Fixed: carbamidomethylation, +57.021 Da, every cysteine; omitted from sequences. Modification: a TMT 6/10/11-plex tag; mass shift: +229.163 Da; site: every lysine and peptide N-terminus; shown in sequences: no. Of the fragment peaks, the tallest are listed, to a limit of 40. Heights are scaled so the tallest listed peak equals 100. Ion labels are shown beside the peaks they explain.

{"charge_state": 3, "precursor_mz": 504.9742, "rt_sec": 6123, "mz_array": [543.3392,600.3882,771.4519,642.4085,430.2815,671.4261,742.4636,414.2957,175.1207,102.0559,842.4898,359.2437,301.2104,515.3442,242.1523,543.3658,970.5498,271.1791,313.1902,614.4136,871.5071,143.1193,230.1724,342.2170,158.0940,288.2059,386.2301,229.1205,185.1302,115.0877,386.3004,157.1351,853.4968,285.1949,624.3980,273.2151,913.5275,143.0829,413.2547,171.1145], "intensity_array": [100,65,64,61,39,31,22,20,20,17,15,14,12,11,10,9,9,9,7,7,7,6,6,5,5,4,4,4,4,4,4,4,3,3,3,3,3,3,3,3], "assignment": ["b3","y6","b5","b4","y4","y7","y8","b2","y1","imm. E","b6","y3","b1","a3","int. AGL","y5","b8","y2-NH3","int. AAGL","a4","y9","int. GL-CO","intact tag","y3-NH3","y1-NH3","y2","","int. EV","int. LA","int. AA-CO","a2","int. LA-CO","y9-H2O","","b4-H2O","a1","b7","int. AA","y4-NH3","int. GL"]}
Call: ALEVEAAGLAALR
How sure: 99%
Mods: only the fixed ones; Chemical formula: C64[13C]4H118N17[15N]O20; Share of listed intensity explained: 99%; Cleavages seen: 12 of 12; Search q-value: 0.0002; Source protein: GntR domain protein (Dhaf_4519, B8FWM2); Position in protein: 106-118; Protein's organism: Desulfitobacterium hafniense; Precursor neutral mass: 1511.901 Da; Order taken from the database: none

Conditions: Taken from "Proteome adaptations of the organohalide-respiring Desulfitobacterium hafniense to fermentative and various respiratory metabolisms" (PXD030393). The sample comes from Desulfitobacterium hafniense DCB-2. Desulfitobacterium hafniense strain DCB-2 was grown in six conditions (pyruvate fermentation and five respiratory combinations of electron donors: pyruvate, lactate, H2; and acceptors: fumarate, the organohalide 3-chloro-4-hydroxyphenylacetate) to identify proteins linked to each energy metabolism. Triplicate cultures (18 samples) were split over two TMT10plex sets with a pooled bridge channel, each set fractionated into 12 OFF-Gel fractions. The sample: strain: DCB-2; material: cells; extract: OFF-Gel peptide fraction; fraction: 02. The peptides come from proteins digested with trypsin. MS/MS on Orbitrap Fusion Lumos, fragmentation by HCD.